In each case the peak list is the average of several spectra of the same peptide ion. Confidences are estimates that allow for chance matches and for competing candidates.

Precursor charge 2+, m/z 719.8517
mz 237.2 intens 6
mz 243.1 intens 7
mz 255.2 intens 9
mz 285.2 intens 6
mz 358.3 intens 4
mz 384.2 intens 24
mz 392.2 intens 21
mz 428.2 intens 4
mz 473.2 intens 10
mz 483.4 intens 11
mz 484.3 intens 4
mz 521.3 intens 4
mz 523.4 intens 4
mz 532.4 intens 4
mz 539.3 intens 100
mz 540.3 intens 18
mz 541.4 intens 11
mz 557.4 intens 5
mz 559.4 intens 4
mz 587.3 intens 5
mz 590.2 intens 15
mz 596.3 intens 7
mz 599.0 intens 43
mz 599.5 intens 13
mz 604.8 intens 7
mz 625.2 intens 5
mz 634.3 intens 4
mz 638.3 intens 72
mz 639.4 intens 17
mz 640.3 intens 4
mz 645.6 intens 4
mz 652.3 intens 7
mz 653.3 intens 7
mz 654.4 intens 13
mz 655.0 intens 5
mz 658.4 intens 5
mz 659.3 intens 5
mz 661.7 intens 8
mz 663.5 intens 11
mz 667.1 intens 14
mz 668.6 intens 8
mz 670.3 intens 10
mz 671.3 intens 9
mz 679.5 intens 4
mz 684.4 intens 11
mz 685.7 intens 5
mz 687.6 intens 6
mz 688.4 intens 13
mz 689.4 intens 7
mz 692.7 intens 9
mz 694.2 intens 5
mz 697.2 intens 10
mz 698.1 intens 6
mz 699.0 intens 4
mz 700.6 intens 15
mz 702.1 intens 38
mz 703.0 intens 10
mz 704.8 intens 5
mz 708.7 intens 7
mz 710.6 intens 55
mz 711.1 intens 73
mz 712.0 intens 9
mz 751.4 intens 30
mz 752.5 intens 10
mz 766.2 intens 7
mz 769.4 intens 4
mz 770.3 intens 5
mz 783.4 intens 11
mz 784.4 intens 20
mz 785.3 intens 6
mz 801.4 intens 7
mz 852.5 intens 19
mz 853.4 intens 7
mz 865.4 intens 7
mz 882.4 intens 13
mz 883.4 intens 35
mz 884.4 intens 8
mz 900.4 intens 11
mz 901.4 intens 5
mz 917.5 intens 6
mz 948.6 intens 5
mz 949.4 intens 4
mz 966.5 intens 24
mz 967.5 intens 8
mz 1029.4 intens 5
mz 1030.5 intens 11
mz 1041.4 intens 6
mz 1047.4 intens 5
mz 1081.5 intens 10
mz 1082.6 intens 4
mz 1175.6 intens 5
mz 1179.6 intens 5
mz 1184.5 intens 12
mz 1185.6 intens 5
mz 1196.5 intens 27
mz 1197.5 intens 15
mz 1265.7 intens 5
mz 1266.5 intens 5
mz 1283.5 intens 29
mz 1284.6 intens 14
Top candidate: IEDDNTLVFHVH (99%)
Theoretical neutral mass: 1437.6888 Da
Intensity explained: 63%
Peak assignments: y4 (539.3), precursor-H2O(2+) (711.1), y5 (638.3), y10(2+) (599.0), b8-NH3 (883.4), y6 (751.4), b11 (1283.5), y10 (1196.5), y8 (966.5), y3 (392.2), b7-NH3 (784.4), y7 (852.5), y4+i (540.3), y5+i (639.4), y10+i (1197.5), b11+i (1284.6), b8-H2O (882.4), y11-H2O(2+) (654.4), b6 (688.4), b10 (1184.5), y11(2+) (663.5), b8 (900.4), b7-H2O (783.4), b9-NH3 (1030.5), y6+i (752.5), b6-H2O (670.3), y9 (1081.5), b4 (473.2), y2 (255.2), b8-NH3+i (884.4), y8+i (967.5), y7+i (853.4), b6+i (689.4), b7 (801.4), b2 (243.1), y2-H2O (237.2), b7-NH3+i (785.3), b9 (1047.4), b10+i (1185.6), b9-H2O (1029.4), y10-NH3 (1179.6), b5 (587.3), b8+i (901.4), y9+i (1082.6), y4-H2O (521.3)

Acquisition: Species of origin: Schizosaccharomyces pombe. Fragmented by CID. Fragment masses are of low resolution, good to about 0.5 m/z.